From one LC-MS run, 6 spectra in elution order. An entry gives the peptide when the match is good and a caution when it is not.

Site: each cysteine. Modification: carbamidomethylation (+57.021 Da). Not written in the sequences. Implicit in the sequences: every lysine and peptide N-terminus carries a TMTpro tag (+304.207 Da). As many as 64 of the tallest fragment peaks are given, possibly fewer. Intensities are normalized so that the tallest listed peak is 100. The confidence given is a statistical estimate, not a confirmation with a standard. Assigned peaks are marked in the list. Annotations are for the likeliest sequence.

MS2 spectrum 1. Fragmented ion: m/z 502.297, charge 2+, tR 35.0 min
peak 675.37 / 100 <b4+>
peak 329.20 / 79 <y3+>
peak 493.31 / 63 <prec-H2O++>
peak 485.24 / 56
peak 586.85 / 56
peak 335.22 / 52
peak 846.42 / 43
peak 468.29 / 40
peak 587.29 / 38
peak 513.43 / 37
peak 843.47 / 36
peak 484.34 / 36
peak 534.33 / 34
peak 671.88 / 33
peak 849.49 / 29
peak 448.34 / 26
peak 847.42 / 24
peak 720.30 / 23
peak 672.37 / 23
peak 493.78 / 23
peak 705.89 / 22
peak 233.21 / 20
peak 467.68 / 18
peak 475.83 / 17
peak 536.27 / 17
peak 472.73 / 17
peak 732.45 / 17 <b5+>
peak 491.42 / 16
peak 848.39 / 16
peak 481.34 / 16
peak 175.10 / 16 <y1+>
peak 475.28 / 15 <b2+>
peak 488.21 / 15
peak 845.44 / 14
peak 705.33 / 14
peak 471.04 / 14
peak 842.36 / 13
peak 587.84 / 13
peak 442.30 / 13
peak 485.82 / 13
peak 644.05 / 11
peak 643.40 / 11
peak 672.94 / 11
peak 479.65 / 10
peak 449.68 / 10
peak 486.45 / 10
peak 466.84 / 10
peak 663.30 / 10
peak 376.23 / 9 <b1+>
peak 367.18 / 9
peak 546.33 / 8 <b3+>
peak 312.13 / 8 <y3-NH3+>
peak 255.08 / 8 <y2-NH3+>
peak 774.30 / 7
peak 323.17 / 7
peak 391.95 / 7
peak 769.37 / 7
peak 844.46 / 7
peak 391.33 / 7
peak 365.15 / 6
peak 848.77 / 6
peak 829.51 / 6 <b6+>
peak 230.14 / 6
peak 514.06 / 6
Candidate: AVAEGPR, 70%

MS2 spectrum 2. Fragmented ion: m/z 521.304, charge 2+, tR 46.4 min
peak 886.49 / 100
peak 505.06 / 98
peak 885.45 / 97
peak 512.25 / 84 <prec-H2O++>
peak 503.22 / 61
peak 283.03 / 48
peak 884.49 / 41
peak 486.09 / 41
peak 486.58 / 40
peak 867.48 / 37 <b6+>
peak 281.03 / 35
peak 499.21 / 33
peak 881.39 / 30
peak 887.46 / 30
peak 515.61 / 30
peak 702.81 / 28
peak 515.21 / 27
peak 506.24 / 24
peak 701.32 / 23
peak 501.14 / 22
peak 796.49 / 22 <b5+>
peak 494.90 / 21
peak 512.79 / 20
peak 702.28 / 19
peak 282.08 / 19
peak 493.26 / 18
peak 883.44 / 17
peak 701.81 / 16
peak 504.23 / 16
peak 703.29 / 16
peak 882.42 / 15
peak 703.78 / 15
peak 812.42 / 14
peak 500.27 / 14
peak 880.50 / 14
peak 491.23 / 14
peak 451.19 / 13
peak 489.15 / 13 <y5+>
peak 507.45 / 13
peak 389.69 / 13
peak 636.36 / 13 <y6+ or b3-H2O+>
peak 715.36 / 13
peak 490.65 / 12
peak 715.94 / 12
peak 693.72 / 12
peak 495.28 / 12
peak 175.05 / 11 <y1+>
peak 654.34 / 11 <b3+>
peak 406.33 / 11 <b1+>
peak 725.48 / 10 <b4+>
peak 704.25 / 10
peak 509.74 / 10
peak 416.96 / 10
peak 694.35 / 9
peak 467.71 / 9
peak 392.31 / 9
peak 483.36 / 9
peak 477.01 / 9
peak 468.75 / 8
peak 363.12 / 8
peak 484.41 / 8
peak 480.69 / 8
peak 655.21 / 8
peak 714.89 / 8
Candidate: TFTAAAR, 75%

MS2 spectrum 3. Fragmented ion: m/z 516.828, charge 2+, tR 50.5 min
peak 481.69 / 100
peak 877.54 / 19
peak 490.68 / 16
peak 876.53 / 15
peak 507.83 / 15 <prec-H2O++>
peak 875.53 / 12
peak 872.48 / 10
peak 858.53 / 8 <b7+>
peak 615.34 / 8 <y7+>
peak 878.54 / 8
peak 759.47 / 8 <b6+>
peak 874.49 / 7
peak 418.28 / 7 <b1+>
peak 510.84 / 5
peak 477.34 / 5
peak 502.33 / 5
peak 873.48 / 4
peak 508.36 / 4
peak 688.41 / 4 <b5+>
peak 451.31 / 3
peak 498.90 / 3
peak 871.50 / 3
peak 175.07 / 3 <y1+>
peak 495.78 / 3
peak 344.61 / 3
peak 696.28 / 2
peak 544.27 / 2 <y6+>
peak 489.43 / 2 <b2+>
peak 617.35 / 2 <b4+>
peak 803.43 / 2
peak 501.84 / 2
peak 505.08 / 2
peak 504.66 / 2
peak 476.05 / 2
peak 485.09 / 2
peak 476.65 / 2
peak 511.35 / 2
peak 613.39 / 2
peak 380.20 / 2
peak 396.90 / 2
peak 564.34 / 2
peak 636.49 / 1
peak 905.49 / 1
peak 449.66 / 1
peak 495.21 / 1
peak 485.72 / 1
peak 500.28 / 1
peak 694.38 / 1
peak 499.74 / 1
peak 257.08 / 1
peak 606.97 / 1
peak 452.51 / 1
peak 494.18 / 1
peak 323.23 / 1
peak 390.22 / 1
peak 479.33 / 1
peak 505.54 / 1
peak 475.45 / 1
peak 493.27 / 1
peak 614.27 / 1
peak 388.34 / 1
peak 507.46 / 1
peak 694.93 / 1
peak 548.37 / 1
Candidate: LAGAAAVR, 85%
From protein: Glycerol operon regulatory protein (KY5_1138, A0A291Q3T5)
Position in protein: 96-103

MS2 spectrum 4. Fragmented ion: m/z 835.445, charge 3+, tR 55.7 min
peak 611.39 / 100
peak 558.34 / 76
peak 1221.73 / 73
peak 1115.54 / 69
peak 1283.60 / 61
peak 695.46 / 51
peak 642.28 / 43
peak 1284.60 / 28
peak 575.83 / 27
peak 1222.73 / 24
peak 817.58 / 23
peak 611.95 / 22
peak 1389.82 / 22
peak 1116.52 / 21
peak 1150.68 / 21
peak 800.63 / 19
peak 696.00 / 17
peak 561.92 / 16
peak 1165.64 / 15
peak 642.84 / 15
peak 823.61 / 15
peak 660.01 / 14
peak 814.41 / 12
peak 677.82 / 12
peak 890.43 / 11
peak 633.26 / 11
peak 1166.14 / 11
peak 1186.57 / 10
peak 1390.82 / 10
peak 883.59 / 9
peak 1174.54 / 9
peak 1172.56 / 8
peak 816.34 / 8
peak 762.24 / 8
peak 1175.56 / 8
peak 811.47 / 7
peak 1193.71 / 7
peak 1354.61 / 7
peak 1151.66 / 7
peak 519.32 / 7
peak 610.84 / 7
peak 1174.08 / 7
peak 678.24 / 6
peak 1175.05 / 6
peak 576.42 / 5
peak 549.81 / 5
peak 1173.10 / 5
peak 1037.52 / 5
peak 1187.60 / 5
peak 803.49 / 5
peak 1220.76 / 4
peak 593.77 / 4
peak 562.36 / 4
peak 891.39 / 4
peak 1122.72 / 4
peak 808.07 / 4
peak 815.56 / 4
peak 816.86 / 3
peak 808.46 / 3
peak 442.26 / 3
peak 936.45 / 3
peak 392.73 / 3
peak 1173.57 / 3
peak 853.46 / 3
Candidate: unidentified

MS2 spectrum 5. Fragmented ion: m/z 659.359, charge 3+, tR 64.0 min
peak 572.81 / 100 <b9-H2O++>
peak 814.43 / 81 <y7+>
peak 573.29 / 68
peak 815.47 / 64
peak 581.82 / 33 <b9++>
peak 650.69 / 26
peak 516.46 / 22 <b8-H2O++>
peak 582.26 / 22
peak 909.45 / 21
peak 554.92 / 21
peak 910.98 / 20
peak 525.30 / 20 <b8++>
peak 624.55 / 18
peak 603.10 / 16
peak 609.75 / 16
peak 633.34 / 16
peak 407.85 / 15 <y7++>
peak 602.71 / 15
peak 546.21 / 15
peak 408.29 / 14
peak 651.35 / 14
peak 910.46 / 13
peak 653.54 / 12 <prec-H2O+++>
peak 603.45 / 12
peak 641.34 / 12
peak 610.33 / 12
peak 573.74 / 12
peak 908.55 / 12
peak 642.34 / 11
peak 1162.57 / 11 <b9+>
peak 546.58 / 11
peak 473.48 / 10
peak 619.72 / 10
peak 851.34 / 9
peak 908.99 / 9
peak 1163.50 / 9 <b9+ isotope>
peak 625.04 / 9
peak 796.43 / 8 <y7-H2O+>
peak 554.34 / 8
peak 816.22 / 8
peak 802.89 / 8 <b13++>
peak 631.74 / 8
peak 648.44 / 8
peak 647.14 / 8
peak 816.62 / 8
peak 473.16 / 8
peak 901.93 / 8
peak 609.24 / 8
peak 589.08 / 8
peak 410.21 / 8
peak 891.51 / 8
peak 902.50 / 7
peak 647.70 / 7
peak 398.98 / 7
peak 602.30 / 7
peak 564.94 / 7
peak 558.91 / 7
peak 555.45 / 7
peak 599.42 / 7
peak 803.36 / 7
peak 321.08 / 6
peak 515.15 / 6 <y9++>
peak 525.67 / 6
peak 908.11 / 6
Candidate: SALDAGETLPENTVVR, 50%

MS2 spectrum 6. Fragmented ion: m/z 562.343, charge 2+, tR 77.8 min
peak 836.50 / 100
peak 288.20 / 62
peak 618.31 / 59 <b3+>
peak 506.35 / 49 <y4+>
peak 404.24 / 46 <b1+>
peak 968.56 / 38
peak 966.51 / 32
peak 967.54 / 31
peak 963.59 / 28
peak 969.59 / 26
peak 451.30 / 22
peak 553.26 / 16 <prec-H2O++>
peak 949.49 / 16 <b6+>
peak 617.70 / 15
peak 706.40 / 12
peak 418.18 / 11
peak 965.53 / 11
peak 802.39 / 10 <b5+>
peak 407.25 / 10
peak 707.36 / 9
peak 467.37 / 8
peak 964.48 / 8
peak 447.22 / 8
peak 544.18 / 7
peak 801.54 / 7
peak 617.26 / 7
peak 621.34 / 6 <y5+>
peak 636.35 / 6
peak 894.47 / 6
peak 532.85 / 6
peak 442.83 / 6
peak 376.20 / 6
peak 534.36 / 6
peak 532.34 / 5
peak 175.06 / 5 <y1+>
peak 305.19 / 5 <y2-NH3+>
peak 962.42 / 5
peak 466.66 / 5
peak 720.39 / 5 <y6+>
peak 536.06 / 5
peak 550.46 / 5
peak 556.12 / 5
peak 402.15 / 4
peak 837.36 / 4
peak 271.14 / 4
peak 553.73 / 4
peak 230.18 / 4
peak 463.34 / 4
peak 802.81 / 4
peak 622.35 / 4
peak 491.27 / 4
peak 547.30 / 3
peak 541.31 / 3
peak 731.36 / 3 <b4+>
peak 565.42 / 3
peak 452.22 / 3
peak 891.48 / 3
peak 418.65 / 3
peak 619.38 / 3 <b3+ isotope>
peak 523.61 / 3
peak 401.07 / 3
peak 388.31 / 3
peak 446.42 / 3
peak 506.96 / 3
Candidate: VVDLAFR, 85% or LFAAELR, 5%
From protein: D-ribose pyranase (rbsD, A0A291QIM5)
Position in protein: 39-45

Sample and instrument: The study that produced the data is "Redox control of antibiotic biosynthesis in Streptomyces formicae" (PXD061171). The sample was sourced from Streptomyces formicae. Conditions of this sample: material: whole-cell biomass; medium: SFM agar; time: 5 days growth. Digest: trypsin. MS instrument: Orbitrap Eclipse | fragmentation: CID. Fragments were measured at unit resolution, so match them within 0.5 m/z.